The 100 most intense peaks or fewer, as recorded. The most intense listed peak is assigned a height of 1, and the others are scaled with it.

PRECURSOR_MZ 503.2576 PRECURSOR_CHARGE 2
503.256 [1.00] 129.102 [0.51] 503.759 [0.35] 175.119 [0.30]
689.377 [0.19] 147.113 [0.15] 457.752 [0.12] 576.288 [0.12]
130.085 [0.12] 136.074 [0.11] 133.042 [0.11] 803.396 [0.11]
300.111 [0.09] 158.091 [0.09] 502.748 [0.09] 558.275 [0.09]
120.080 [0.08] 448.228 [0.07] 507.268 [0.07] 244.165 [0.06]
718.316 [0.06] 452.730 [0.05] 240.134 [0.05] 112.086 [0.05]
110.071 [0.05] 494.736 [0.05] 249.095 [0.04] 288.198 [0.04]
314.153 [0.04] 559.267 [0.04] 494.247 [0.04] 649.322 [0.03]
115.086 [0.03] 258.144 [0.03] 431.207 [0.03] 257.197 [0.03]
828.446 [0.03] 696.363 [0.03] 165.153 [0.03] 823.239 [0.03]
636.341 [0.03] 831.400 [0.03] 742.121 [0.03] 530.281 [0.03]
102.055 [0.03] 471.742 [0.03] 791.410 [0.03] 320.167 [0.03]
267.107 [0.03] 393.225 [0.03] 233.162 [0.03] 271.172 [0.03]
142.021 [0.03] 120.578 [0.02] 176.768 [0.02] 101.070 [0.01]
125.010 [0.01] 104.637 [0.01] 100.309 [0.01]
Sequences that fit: {"C(+57.02)RLQC(+57.02)LR": 0.99}
Modifications: carbamidomethylation on C1 and carbamidomethylation on C5 | Error: -0.1 ppm | Bond coverage: 5 of 6
Fragment ions:
parent++ 503.256
parent++ isotope 503.759
y1 175.119
y5 689.377
y4 576.288
a1 133.042
a6 803.396
b2-NH3 300.111
y1-NH3 158.091
b4 558.275
y3 448.228
b5 718.316
imm R-NH3 112.086
parent-NH3++ 494.736
y2 288.198
y4-NH3 559.267
parent-H2O++ 494.247
y3-NH3 431.207
y6-NH3 828.446
b6 831.400
y2-NH3 271.172
imm Q 101.070

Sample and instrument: Recorded for this sample: run type: standard. MS2 fragmentation method: HCD. Origin: chemical peptide synthesis.